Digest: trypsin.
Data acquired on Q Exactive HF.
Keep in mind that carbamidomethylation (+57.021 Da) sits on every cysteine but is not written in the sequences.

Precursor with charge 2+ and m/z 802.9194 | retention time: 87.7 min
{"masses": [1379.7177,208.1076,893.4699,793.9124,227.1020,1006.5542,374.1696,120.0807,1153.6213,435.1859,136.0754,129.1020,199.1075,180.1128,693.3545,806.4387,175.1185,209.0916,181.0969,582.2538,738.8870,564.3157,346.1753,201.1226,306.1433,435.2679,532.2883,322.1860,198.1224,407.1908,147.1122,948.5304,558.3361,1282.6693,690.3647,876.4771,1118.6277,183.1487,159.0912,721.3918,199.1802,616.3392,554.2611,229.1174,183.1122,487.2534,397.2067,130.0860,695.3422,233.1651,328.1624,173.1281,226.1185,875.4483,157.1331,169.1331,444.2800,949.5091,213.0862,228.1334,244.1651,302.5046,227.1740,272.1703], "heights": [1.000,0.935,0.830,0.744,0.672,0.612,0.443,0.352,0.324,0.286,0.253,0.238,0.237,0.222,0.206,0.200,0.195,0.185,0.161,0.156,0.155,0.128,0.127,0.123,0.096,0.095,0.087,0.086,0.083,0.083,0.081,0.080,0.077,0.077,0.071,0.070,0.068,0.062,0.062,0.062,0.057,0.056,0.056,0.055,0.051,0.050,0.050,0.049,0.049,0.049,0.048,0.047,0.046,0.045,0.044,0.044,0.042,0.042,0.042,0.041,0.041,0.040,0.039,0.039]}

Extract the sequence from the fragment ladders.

With a charge of 2+, the precursor at m/z 802.9194 amounts to 1603.824 Da as a neutral molecule.

Here is the y series, read from the C-terminus and starting from water plus a proton (19.018):
y1 175.1185: +156.1007 = R
y2 322.1860: +147.0675 = F
y3 435.2679: +113.0819 = L/I
y4 564.3157: +129.0478 = E
y5 693.3545: +129.0388 = E
y6 806.4387: +113.0842 = L/I
y7 893.4699: +87.0312 = S
y8 1006.5542: +113.0843 = L/I
y9 1153.6213: +147.0671 = F
y10 1282.6693: +129.0480 = E
y11 1379.7177: +97.0484 = P
Delta (MH+ - last y): 225.11 = a gap that could be P + Q

Sequence with mass gaps: [gap 225.11]PEFLSLEELFR. L = Leu or Ile.

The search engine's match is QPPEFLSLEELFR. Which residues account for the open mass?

The gap of 225.11 is QP, calculated 225.111.
The whole peptide comes to 1603.825 Da, against 1603.824 measured.

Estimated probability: 99%
Fragment ions:
immonium F	120.08
int(LS-CO)	173.13
y1+	175.12
int(LS-H2O)	183.11
a2+	198.12
int(PE-CO)	199.11
int(LS)	201.12
b2-H2O+	208.11
b2-NH3+	209.09
b2+	226.12
int(PE)	227.10
b3-NH3+	306.14
y2+	322.19
int(PEF)	374.17
b4-NH3+	435.19
y3+	435.27
int(PEFL)	487.25
y4+	564.32
b5-NH3+	582.25
y11++	690.36
y5+	693.35
b6-NH3+	695.34
y12++	738.89
p-H2O++	793.91
y6+	806.44
y7+	893.47
y8+	1006.55
y9+	1153.62
y10+	1282.67
y11+	1379.72